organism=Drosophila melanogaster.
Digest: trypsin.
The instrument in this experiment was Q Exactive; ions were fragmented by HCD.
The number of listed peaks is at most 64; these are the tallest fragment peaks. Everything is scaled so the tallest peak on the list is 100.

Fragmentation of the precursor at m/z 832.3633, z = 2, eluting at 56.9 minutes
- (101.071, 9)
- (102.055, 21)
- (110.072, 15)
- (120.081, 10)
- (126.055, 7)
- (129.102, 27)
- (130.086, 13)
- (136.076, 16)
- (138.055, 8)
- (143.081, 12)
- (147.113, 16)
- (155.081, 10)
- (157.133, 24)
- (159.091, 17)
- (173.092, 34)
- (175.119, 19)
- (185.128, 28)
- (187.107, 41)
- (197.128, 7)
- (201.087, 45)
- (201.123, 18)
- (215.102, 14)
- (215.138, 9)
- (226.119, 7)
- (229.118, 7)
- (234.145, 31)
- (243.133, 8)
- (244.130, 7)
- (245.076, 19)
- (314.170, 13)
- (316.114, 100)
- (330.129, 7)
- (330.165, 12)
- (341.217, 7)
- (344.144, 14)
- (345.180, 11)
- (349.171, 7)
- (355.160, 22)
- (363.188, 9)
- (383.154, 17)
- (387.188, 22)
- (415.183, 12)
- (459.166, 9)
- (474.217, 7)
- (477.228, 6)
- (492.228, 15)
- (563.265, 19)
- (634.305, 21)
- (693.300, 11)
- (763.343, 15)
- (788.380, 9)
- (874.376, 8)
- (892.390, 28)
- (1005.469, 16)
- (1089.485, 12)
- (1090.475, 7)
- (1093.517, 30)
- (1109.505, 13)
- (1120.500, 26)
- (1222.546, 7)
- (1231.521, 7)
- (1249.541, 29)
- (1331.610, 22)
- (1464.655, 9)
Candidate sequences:
1. AEDVEDIEEAAEESK	0.99
Calculated mass: 1662.7108 Da
Mass error: +0.7 ppm
Explained intensity: 63%
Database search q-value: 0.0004
From protein: Recombination repair protein 1 (Rrp1, P27864)
Protein's organism: Drosophila melanogaster
Stretches of unproven order: A1-E2
Matched peaks: 147.113 is y1; 234.145 is y2; 363.188 is y3; 492.228 is y4; 563.265 is y5; 634.305 is y6; 763.343 is y7; 892.390 is y8; 1005.469 is y9; 1120.500 is y10; 1249.541 is y11; 201.087 is b2; 316.114 is b3; 415.183 is b4; 129.102 is y1-H2O; 130.086 is y1-NH3; 345.180 is y3-H2O; 474.217 is y4-H2O; 874.376 is y8-H2O; 1231.521 is y11-H2O; 173.092 is a2; 387.188 is a4; 143.081 is AA internal; 187.107 is DV-CO internal; 201.123 is VE-CO internal; 215.102 is DV internal; 215.138 is IE-CO internal; 229.118 is VE internal; 243.133 is IE internal; 245.076 is ED internal; 330.129 is EEA internal; 344.144 is EDV internal; 102.055 is imm. E